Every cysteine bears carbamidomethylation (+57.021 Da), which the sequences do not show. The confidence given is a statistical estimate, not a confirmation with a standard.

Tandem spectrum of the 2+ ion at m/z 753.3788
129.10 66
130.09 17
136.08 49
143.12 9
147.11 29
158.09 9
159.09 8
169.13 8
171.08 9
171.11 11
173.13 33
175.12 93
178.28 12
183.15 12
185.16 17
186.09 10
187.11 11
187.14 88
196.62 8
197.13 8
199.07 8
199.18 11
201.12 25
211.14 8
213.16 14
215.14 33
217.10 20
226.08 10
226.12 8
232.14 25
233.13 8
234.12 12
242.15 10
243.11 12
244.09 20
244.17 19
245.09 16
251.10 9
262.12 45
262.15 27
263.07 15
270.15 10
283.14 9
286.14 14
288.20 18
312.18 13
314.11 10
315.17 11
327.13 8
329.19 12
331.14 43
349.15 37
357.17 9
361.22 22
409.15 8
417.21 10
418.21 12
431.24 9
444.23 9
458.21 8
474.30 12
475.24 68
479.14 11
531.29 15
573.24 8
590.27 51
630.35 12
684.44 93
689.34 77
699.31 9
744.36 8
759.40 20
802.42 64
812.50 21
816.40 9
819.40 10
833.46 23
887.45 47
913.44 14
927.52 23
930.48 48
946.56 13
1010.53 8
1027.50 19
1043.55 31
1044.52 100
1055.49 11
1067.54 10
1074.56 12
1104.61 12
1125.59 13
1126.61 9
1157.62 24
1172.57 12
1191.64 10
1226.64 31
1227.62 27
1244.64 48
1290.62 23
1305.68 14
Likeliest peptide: FNSLNQLVDYHR
Confidence: 99%
PTMs: none
Formula: C67H100N20O20
Precursor error: +0.5 ppm
Intensity explained: 45%
Cleavages seen: 10 of 11
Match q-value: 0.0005
What each peak is:
136.08 → imm(Y)
158.09 → y(1)-NH3
173.13 → internal SL-CO
175.12 → y(1)
185.16 → internal LV-CO
201.12 → internal SL
213.16 → internal LV
234.12 → a(2)
242.15 → internal QL
243.11 → internal NQ
245.09 → b(2)-NH3
262.12 → b(2)
312.18 → y(2)
315.17 → internal NSL
331.14 → b(3)-H2O
349.15 → b(3)
444.23 → b(4)-H2O
475.24 → y(3)
573.24 → y(4)-NH3
590.27 → y(4)
689.34 → y(5)
802.42 → y(6)
930.48 → y(7)
1027.50 → y(8)-NH3
1044.52 → y(8)
1157.62 → y(9)
1226.64 → y(10)-H2O
1244.64 → y(10)

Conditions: Coral skeleton with tissue was lysed in 5% SDS by brushing and tip sonication, then reduced (DTT), alkylated (CAA) and trypsin-digested on micro S-traps; label-free bottom-up LC-MS/MS on an Orbitrap Fusion Lumos. Sample details: organism: Meandrina meandrites; material: coral nubbin (tissue with skeleton). Proteins were proteolysed with trypsin. For these measurements the instrument was Orbitrap Fusion Lumos.